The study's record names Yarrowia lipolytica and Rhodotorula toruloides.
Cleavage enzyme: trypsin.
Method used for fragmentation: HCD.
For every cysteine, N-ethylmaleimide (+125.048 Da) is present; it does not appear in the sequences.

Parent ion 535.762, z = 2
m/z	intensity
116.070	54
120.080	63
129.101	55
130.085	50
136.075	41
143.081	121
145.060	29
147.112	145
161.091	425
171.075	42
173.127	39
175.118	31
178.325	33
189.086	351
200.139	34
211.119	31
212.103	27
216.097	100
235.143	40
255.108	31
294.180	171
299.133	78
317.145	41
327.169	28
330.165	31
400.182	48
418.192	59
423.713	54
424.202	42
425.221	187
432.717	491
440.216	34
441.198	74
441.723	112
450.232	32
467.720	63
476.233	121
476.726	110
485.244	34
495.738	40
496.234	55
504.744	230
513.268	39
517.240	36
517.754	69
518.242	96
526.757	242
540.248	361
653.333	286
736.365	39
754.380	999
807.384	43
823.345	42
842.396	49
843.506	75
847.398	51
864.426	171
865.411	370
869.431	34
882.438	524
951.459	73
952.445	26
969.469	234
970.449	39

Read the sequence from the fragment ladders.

The precursor, m/z 535.762 with charge state 2+, has neutral mass 1069.509 Da.

Start at 19.018 (water plus a proton) and follow the y series from the C-terminus:
y1 147.112: +128.094 = K
y2 294.180: +147.068 = F
y3 425.221: +131.041 = M
y4 540.248: +115.027 = D
y5 653.333: +113.085 = L/I
y6 754.380: +101.047 = T
y7 882.438: +128.058 = Q
y8 969.469: +87.031 = S
From: last y ion; to: whole peptide (MH+); difference: 101.05 = T

Beginning at a proton (1.007), read the b ions from the N-terminus:
b2 189.086: +188.079 = a gap (could be G + M, or S + T, in either order)
b3 317.145: +128.059 = Q
b4 418.192: +101.047 = T

Peptide match TSQTIDMFK; calc. mass 1069.511 Da. The steps do not tell L from I, so the letters chosen there are not shown by the ladders.

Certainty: 0.99
Peak annotations: 120.080 = F immonium; 129.101 = y1-H2O; 130.085 = y1-NH3; 147.112 = y1; 161.091 = a2; 171.075 = b2-H2O; 189.086 = b2; 216.097 = internal SQ; 294.180 = y2; 299.133 = b3-H2O; 317.145 = b3; 327.169 = y5 2+; 330.165 = internal TID; 400.182 = b4-H2O; 418.192 = b4; 425.221 = y3; 432.717 = y7-H2O 2+; 441.723 = y7 2+; 476.233 = y8-H2O 2+; 476.726 = y8-NH3 2+; 485.244 = y8 2+; 513.268 = b5-H2O; 526.757 = prec-H2O 2+; 540.248 = y4; 653.333 = y5; 736.365 = y6-H2O; 754.380 = y6; 864.426 = y7-H2O; 865.411 = y7-NH3; 882.438 = y7; 951.459 = y8-H2O; 952.445 = y8-NH3; 969.469 = y8